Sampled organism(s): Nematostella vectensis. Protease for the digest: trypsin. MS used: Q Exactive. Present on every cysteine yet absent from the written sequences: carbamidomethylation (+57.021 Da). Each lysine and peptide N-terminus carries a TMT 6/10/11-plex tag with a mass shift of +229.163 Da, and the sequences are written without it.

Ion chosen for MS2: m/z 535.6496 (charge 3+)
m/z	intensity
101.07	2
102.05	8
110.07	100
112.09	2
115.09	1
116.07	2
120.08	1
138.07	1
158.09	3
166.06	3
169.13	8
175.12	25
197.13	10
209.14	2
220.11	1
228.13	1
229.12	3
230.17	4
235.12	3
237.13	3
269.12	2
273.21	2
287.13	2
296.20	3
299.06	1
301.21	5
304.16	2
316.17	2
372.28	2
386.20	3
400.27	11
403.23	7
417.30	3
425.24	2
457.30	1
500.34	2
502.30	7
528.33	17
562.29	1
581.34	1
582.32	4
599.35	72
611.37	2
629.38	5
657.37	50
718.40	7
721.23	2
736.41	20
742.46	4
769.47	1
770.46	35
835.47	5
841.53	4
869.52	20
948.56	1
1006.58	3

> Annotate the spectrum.
175.12: y1 +R
304.16: y2 +E
403.23: y3 +V
502.30: y4 +V
599.35: y5 +P
736.41: y6 +H
835.47: y7 +V
948.56: y8 +L
301.21: b1 +A
400.27: b2 +V
528.33: b3 +Q
657.37: b4 +E
770.46: b5 +L
869.52: b6 +V
1006.58: b7 +H
158.09: y1-NH3
287.13: y2-NH3
386.20: y3-NH3
581.34: y5-H2O
582.32: y5-NH3
718.40: y6-H2O
273.21: a1
372.28: a2
500.34: a3
629.38: a4
742.46: a5
841.53: a6
169.13: internal-PV-CO
197.13: internal-PV
209.14: internal-VH-CO
228.13: internal-VQ
229.12: internal-VE
235.12: internal-HP
237.13: internal-VH
296.20: internal-PVV
425.24: internal-PVVE
101.07: Imm-Q
102.05: Imm-E
110.07: Imm-H
112.09: Imm-R-NH3
230.17: whole tag

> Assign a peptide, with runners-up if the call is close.
AVQELVHPVVER (confidence 0.99)

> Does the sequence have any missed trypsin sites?
No site was missed.